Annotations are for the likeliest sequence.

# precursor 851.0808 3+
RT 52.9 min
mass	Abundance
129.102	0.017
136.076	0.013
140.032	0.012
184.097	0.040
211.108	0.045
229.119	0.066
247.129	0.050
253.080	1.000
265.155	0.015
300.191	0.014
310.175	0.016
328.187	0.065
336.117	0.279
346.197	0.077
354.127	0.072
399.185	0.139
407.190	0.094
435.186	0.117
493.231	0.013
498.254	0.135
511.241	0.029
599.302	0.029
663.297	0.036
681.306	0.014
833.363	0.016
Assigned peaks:
- 136.076: immonium Y
Proposed peptide: IVENVNVIIATYNDDTGPMGEMR
Confidence in the match: 55%
Close rivals: [+304.2054]-K[+304.2054]EM[+15.9949]TYPDDNAHNDITY (15%)
More than one peptide fits the precursor and some of the fragments.

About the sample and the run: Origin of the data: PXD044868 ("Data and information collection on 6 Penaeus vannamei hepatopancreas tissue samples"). Species: Penaeus vannamei. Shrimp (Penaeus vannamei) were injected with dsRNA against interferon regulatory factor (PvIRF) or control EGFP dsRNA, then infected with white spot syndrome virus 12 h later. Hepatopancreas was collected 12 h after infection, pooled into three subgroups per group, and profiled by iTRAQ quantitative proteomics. Hepatopancreas protein extraction, iTRAQ labelling of pooled subgroups (3 per group), LC-MS/MS on a Q Exactive HF. Proteolysis was carried out with trypsin. Instrument used: Q Exactive HF.